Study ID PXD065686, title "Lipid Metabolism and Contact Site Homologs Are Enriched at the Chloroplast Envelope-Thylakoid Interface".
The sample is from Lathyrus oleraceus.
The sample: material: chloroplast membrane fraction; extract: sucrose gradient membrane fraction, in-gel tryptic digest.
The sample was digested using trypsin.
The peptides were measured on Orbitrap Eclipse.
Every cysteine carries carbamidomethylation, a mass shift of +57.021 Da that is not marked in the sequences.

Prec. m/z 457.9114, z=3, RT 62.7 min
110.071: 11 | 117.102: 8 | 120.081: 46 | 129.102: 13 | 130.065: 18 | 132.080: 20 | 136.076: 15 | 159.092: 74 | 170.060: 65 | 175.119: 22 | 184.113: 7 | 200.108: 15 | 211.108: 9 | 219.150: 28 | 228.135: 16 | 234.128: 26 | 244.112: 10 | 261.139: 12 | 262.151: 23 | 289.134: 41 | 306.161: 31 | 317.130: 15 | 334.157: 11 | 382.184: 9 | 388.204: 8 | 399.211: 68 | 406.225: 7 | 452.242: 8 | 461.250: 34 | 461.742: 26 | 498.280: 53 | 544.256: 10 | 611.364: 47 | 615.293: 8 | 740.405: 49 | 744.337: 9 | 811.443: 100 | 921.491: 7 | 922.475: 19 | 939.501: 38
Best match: WFVQAELVHSR (high)
Modified residues: none; Chemical formula: C64H94N18O16; Theoretical neutral mass: 1370.7095 Da; Error: +2.1 ppm; Bonds covered: 9 of 10; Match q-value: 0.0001
Interpreted peaks: 110.07 -> imm(H) | 120.08 -> imm(F) | 159.09 -> imm(W) | 175.12 -> y(1) | 200.11 -> y(3)²⁺ | 228.14 -> internal VQ | 262.15 -> y(2) | 306.16 -> a(2) | 334.16 -> b(2) | 382.18 -> y(3)-NH3 | 399.21 -> y(3) | 406.23 -> y(7)²⁺ | 461.25 -> y(8)-H2O²⁺ | 461.74 -> y(8)-NH3²⁺ | 498.28 -> y(4) | 544.26 -> b(4)-NH3 | 611.36 -> y(5) | 615.29 -> b(5)-NH3 | 740.41 -> y(6) | 744.34 -> b(6)-NH3 | 811.44 -> y(7) | 921.49 -> y(8)-H2O | 922.48 -> y(8)-NH3 | 939.50 -> y(8)